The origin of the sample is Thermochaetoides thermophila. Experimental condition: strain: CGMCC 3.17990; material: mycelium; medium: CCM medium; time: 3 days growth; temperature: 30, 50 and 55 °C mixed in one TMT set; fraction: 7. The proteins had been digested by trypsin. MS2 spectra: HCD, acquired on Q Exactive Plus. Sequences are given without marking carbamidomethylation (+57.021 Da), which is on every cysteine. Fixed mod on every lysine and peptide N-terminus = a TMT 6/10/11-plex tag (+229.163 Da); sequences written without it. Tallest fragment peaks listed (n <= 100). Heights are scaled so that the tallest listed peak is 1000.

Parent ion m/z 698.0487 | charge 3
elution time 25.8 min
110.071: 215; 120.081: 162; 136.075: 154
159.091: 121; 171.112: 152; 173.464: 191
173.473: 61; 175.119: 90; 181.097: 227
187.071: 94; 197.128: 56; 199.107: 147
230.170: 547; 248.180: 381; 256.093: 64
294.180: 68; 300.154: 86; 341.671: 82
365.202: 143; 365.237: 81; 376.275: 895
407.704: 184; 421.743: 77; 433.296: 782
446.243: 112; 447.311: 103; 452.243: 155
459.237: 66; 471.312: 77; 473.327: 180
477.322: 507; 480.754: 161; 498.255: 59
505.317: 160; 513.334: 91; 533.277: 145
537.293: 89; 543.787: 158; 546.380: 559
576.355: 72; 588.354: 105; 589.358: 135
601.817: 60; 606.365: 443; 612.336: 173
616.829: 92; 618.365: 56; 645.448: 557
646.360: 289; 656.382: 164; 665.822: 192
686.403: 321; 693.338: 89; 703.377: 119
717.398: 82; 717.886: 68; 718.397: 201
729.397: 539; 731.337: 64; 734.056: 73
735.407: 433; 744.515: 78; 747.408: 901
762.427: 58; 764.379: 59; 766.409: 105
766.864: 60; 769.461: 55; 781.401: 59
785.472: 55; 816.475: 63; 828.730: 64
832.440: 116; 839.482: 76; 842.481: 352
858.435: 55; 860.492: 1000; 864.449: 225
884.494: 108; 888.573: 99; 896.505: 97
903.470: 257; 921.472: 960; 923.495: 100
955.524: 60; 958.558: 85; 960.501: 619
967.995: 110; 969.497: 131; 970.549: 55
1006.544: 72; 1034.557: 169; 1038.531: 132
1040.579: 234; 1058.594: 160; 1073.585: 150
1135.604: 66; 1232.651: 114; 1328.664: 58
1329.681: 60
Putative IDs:
1. DTSLTLPTIGEEETK, probability 99%
PTMs: only the fixed ones
Calculated mass: 2091.1353 Da
Precursor mass error: -5.3 ppm
Matched intensity: 48%
Bond coverage: 13 of 14
Organism: Chaetomium thermophilum
Precursor neutral mass: 2091.124 Da
Stretches of unproven order: D1-T2
What each peak is: 376.275 [y1], 477.322 [y2], 606.365 [y3], 735.407 [y4], 864.449 [y5], 921.472 [y6], 1034.557 [y7], 1135.604 [y8], 1232.651 [y9], 616.829 [y9++], 446.243 [b2], 533.277 [b3], 646.360 [b4], 747.408 [b5], 860.492 [b6], 1058.594 [b8], 588.354 [y3-H2O], 717.398 [y4-H2O], 729.397 [b5-H2O], 842.481 [b6-H2O], 1040.579 [b8-H2O], 618.365 [a4], 171.112 [int. IG], 181.097 [int. PT-H2O], 187.071 [int. GE], 199.107 [int. PT], 300.154 [int. IGE], 498.255 [int. PTIGE], 230.170 [cleaved tag]
Looks chimeric with: M(+15.99)IVENAGLEGSVVIGK (3+), giving 433.296 [y2], 546.380 [y3], 589.358 [b3], 645.448 [y4], 718.397 [b4], 744.515 [y5], 832.440 [b5], 888.573 [y7], 960.501 [b7], 1073.585 [b8]